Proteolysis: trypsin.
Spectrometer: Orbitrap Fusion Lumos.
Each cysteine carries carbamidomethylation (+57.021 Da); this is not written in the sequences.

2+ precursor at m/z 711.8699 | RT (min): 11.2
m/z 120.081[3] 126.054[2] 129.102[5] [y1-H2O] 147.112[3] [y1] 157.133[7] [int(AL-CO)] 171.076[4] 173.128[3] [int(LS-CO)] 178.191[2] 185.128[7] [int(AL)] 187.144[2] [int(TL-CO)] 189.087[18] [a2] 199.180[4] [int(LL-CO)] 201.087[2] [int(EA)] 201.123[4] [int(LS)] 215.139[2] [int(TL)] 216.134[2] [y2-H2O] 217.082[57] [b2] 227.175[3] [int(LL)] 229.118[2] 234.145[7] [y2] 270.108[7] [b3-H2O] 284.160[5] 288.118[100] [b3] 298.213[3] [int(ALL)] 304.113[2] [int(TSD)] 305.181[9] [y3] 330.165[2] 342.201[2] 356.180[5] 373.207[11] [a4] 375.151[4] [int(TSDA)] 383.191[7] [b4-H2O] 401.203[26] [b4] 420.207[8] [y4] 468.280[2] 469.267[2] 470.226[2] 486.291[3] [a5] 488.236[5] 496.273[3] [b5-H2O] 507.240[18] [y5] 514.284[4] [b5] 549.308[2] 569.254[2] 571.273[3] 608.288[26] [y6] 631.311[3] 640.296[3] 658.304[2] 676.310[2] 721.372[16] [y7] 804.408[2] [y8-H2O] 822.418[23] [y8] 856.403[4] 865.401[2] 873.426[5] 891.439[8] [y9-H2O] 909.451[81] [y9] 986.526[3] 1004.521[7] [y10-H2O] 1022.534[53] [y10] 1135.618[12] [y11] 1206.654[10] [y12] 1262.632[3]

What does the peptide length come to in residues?
Its length is 14 residues.

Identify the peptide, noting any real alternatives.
{"SEALLSTLTSDASK": "99%"}

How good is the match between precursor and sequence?
Calc. m/z 711.8698, error +0.2 ppm.

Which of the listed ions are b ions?
b2, b3, b4 and b5.

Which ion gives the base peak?
The signal at m/z 288.118 corresponds to b3, namely the first 3 residues (SEA), charge 1+.